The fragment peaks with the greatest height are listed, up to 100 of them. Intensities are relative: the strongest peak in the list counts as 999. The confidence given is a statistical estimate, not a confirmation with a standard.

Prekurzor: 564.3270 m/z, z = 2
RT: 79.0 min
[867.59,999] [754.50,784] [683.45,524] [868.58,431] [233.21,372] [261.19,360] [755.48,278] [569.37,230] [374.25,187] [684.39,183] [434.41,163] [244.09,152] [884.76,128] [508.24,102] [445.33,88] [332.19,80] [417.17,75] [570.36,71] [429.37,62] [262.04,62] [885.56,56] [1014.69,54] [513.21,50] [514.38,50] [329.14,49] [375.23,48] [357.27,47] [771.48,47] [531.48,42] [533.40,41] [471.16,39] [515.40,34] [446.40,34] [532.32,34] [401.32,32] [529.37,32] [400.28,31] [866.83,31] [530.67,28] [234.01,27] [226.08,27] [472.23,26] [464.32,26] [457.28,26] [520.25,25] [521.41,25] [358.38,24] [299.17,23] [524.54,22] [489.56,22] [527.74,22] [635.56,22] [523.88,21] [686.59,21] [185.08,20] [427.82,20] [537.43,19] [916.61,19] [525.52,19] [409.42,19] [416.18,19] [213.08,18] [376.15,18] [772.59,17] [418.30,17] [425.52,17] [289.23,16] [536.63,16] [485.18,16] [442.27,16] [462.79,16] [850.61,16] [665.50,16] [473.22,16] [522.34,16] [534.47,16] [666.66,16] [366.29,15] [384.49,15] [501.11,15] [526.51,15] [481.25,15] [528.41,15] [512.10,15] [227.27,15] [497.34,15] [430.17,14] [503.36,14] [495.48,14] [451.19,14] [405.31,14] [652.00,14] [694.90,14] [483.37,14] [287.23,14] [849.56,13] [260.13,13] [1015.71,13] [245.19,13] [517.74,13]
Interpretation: LFLANPDLPK (prob. 0.90); IFLANPDLPK (prob. 0.10)
Mass alone cannot separate the I and L versions.
Modifications: none; Molecular formula: C54H86N12O14; Monoisotopic mass: 1126.6386 Da; Neutral mass: 1126.639 Da; Order not fixed by the main ion series: P6-D7, P9-K10
Fragment annotation (top candidate): a2 at 233.21, y2 at 244.09, b2 at 261.19, y3 at 357.27, b3 at 374.25, b3 isotope at 375.23, y8 2+ at 434.41, b4 at 445.33, b4 isotope at 446.40, y9 2+ at 508.24, y5 at 569.37, y5 isotope at 570.36, y6 at 683.45, y6 isotope at 684.39, y7 at 754.50, y7 isotope at 755.48, b7 at 771.48, b7 isotope at 772.59, y8 at 867.59, y8 isotope at 868.58, y9 at 1014.69, y9 isotope at 1015.71

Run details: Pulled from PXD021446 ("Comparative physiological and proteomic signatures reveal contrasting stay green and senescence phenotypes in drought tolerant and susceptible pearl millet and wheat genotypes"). The study covers Triticum aestivum and [Pennisetum] glaucum subsp. monodii. Recorded for this sample: extract: total protein, SDS-PAGE pre-fractionated, in-gel tryptic digest. The protease used was trypsin. How were the spectra acquired? On LTQ Orbitrap Elite, using CID. MS2 resolution: low (0.5 m/z tolerance).